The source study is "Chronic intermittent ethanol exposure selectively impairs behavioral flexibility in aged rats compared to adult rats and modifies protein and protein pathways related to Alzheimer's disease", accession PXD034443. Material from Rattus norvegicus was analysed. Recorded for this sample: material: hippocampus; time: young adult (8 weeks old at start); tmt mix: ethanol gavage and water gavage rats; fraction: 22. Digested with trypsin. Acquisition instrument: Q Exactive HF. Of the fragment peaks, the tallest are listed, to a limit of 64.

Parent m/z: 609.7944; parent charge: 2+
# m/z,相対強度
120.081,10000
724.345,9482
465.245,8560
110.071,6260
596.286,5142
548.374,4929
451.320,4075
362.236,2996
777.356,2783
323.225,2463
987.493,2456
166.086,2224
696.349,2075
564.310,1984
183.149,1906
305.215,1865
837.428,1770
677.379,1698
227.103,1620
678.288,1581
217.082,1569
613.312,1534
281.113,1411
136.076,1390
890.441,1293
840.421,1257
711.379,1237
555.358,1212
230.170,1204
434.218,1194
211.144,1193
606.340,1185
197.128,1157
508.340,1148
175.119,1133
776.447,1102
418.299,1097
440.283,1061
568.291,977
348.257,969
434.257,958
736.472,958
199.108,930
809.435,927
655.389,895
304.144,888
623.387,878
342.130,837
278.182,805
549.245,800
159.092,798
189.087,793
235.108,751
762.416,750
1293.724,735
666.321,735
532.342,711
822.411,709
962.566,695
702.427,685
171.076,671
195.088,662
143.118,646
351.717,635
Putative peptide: [+304.2071]-C[+57.0215]MQLTDF (secure)
Modifications: a TMTpro tag on the N-terminus and carbamidomethylation on C1
Formula: C46[13C]7H84N10[15N]2O16S2
Error: -0.2 ppm
Backbone bonds with an ion: 6 of 6
Measured neutral mass: 1217.574 Da
Cleavage: one end was not made by the enzyme
Residues the ladder does not order: none
Peak labels: Imm-F 120.08, y1 166.09, y2 281.11, tag ion 305.22, b1 465.25, a2 568.29, b2 596.29, a3 696.35, b3 724.35, a4 809.44, b4 837.43